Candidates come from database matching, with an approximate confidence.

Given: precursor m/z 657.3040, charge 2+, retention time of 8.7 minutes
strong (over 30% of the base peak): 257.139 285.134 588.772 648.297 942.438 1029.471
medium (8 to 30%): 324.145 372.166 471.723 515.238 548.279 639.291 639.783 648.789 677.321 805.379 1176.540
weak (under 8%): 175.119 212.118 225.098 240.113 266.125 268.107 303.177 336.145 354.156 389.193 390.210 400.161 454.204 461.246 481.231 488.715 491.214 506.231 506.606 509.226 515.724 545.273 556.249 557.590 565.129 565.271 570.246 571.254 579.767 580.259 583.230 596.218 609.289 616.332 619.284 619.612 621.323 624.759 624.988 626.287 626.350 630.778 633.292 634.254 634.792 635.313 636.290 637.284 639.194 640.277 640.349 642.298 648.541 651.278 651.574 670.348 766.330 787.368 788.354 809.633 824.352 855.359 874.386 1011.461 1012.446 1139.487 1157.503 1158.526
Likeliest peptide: HFSHQESASGAR - high, 99%
Theoretical neutral mass: 1312.5909 Da; Precursor error: +2.0 ppm; Bond coverage: 10 of 11; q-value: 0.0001; Protein match: Transmembrane protein (TGME49_311230, A0A125YPQ0); Protein's organism: Toxoplasma gondii; Order not shown by the fragments: G10-A11
Identified fragments:
| m/z | ion |
|---|---|
| 175.119 | y1 |
| 225.098 | int(SH) |
| 257.139 | a2 |
| 266.125 | int(HQ) |
| 285.134 | b2 |
| 303.177 | y3 |
| 354.156 | b3-H2O |
| 372.166 | b3 |
| 390.210 | y4 |
| 461.246 | y5 |
| 471.723 | y9++ |
| 481.231 | a4 |
| 491.214 | b4-H2O |
| 506.231 | y10-H2O++ |
| 509.226 | b4 |
| 515.238 | y10++ |
| 548.279 | y6 |
| 570.246 | b11++ |
| 579.767 | y11-H2O++ |
| 580.259 | y11-NH3++ |
| 588.772 | y11++ |
| 609.289 | a5 |
| 637.284 | b5 |
| 648.297 | parent-H2O++ |
| 648.789 | parent-NH3++ |
| 677.321 | y7 |
| 766.330 | b6 |
| 787.368 | y8-H2O |
| 788.354 | y8-NH3 |
| 805.379 | y8 |
| 942.438 | y9 |
| 1011.461 | y10-H2O |
| 1012.446 | y10-NH3 |
| 1029.471 | y10 |
| 1139.487 | b11 |
| 1158.526 | y11-H2O |
| 1176.540 | y11 |

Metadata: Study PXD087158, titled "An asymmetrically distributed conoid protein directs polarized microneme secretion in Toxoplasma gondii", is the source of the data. The sample was prepared from Toxoplasma gondii ME49. Recorded for this sample: extract: streptavidin enrichment of biotinylated proteins, in-gel tryptic digest. The sample was digested using trypsin.